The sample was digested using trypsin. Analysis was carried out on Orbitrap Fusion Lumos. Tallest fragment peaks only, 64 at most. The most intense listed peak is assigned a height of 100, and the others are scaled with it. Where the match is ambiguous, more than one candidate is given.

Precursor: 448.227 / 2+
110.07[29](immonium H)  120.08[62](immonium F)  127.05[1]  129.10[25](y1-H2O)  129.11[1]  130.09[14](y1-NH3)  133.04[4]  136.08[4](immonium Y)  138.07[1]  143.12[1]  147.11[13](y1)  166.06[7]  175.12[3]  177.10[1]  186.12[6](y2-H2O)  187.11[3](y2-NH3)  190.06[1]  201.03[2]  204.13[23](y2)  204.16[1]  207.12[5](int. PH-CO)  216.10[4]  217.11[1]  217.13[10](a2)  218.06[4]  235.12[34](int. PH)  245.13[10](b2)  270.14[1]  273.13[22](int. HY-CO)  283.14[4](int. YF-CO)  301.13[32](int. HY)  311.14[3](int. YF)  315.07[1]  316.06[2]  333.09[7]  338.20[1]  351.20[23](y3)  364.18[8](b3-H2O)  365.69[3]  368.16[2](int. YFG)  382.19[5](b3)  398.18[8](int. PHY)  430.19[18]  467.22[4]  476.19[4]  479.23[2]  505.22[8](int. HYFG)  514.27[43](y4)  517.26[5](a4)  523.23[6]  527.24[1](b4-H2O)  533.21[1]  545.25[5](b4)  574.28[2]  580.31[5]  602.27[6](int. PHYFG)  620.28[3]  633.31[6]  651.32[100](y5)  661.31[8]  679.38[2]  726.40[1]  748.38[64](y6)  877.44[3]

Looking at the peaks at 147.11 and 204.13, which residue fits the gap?
The spacing of 57.02 matches glycine (G), whose residue mass is 57.02.

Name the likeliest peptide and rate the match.
FPHYFGK
Estimated confidence: secure, 99%

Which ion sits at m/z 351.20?
The peak at m/z 351.20 comes from y3, that is, the last 3 residues (FGK), charge 1+.

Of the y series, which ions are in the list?
y1, y2, y3, y4, y5 and y6.

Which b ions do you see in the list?
b2, b3 and b4.

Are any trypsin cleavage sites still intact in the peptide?
Zero.